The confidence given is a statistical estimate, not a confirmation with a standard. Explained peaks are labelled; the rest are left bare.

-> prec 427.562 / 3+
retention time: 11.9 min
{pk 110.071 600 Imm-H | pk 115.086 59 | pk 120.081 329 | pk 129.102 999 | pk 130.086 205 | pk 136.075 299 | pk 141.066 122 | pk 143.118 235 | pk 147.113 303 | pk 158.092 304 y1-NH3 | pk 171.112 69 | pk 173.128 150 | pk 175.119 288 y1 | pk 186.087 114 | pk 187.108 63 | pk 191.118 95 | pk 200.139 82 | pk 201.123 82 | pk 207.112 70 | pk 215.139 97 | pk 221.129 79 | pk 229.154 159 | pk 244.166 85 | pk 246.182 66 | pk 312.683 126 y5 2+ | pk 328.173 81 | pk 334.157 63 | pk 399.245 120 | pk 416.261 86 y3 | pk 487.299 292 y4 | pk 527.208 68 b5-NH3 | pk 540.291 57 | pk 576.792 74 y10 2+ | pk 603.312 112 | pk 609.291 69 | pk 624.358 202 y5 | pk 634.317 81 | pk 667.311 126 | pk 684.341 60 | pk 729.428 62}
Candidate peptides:
  KDDANIHAIQR - firm, 99%
PTMs: none; Elemental formula: C53H89N19O18; Intensity explained: 31%; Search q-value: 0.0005; Precursor neutral mass: 1279.664 Da; Residues the ladder does not order: D2-I6, I9-Q10

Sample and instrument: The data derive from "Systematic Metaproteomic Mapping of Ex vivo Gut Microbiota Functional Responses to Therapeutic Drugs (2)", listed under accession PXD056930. Sample conditions: organism: human gut metagenome; material: feces (ex vivo cultured gut microbiota). The proteins had been digested by trypsin. Which instrument and fragmentation? Orbitrap Exploris 480 and HCD.